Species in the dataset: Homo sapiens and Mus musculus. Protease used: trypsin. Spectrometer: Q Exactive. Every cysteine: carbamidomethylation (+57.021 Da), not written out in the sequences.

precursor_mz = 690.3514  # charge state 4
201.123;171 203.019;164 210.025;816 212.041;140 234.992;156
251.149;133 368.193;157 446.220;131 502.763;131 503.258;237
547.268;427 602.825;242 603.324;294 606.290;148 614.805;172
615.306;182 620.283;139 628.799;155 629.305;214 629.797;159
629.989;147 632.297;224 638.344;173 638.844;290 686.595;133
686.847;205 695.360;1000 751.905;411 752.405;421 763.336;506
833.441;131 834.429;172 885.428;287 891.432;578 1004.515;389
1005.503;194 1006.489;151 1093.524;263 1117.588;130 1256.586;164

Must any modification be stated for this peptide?
No, there is none to report.

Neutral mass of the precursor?
2757.376 Da, found by subtracting 1.00728 from the m/z and multiplying the difference by 4.

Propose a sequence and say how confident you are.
{"IKLHQEDNDYINASLIKMEEAQR": 0.99}

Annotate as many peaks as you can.
| m/z | ion |
|---|---|
| 201.123 | internal-SL |
| 251.149 | internal-LH |
| 446.220 | y7++ |
| 502.763 | y8++ |
| 503.258 | y4 |
| 547.268 | b9++ |
| 602.825 | y10++ |
| 603.324 | y10++ isotope |
| 620.283 | b10-NH3++ |
| 628.799 | b10++ |
| 629.305 | b10++ isotope |
| 632.297 | y5 |
| 638.344 | y11++ |
| 686.847 | y12-NH3++ |
| 695.360 | y12++ |
| 751.905 | y13++ |
| 752.405 | y13++ isotope |
| 763.336 | y6 |
| 833.441 | y14++ |
| 891.432 | y7 |
| 1004.515 | y8 |
| 1093.524 | b9 |
| 1117.588 | y9 |
| 1256.586 | b10 |

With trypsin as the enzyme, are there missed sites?
2, located after K2 and K17.